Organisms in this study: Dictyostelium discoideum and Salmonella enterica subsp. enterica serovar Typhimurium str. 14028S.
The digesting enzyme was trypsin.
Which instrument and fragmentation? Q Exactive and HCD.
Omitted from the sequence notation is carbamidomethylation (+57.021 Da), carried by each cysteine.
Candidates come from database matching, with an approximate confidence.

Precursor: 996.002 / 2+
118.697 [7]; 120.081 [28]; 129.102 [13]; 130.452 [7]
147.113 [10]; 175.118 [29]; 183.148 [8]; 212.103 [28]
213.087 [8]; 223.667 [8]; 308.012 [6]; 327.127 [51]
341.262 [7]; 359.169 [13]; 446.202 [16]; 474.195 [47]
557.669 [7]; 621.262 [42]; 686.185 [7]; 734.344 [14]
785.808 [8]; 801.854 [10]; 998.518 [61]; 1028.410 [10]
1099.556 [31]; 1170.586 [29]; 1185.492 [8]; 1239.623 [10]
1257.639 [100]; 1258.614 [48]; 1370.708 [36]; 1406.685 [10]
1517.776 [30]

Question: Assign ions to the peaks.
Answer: y1 +R at 175.118; y8 at 998.518; y9 +T at 1099.556; y10 +A at 1170.586; y11 +S at 1257.639; y12 +I at 1370.708; y13 +F at 1517.776; b2 +DP at 213.087; b3 +N at 327.127; b4 +F at 474.195; b5 +F at 621.262; b6 +I at 734.344; y11-H2O at 1239.623; a4 at 446.202; int. PN at 212.103; int. PNF at 359.169; immonium F at 120.081

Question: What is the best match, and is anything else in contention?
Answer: DPNFFISATPENLIQER
Reliability: high, 99%

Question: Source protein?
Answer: ATP-dependent RNA helicase ddx54 (helA, Q54CD8, Dictyostelium discoideum), residues 885 to 901.